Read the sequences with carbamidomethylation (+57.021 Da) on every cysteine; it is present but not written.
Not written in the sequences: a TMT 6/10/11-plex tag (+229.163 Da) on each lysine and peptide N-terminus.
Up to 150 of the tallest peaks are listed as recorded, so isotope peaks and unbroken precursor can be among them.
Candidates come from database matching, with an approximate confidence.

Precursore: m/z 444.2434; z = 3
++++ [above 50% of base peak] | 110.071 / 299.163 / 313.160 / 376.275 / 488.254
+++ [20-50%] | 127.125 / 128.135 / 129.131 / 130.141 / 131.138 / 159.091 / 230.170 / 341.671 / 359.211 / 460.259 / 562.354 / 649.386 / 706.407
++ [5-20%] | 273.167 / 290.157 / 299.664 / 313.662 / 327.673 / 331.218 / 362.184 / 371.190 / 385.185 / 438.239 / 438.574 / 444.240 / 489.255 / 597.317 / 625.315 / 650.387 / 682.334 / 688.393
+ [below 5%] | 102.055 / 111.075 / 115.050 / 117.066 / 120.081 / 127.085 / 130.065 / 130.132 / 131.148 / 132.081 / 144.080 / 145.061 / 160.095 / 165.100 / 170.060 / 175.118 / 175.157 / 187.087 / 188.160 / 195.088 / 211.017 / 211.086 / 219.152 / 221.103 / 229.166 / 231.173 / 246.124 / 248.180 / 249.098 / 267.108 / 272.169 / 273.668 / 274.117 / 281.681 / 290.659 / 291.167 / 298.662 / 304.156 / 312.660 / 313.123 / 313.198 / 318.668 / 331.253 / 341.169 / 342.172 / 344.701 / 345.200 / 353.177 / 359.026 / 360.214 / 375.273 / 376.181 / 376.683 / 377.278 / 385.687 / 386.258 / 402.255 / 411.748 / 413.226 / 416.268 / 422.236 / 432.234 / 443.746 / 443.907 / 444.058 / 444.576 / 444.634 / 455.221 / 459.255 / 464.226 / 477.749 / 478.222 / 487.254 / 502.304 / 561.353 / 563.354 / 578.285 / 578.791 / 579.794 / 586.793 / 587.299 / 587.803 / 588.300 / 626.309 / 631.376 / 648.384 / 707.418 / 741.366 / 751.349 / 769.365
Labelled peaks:
ion	m/z
E immonium	102.055
H immonium	110.071
H immonium isotope	111.075
internal-GS-CO	117.066
reporter	127.125
reporter	128.135
reporter	129.131
reporter	130.132
reporter	130.141
reporter	131.138
reporter	131.148
internal-GS	145.061
W immonium	159.091
W immonium isotope	160.095
internal-HG	195.088
intact tag	230.170
intact tag isotope	231.173
internal-SW-CO	246.124
internal-EH-H2O	249.098
internal-EH	267.108
y2-NH3++	273.167
y2-NH3++ isotope	273.668
internal-SW	274.117
y2++	281.681
b3-H2O++	304.156
b3++	313.160
b3++ isotope	313.662
a1+	331.218
b4++	341.671
b4++ isotope	342.172
y4-H2O++	344.701
y4-H2O++ isotope	345.200
b1+	359.211
b1+ isotope	360.214
b5-H2O++	376.181
y1+	376.275
b5-H2O++ isotope	376.683
y1+ isotope	377.278
b5++	385.185
b5++ isotope	385.687
y5-H2O++	413.226
y5++	422.236
precursor-H2O+++	438.239
precursor-H2O+++ isotope	438.574
precursor+++	444.240
precursor+++ isotope	444.576
a2+	460.259
y6-H2O++	477.749
b6++	478.222
b2+	488.254
b2+ isotope	489.255
y2+	562.354
y2+ isotope	563.354
a3+	597.317
b3+	625.315
y3-H2O+	631.376
y3+	649.386
y3+ isotope	650.387
b4+	682.334
y4-H2O+	688.393
y4+	706.407
a5+	741.366
b5-H2O+	751.349
b5+	769.365
Shortlist:
1. EEHGSWK, probability 0.99
Molecular formula: C54[13C]8H93N13[15N]2O17
Monoisotopic mass: 1329.7083 Da
From protein: Elongator complex protein 3 (ELP3, Q5ZHS1)
Position in protein: 510-516
Protein's organism: Gallus gallus
Residues whose order the peaks leave open: none

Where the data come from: The sample was prepared from Gallus gallus. Sample details: strain: specific-pathogen-free chicken; material: bursa of Fabricius; fraction: 5. The proteins were cleaved with trypsin. Mass spectrometer: Q Exactive Plus. Fragmentation method: HCD.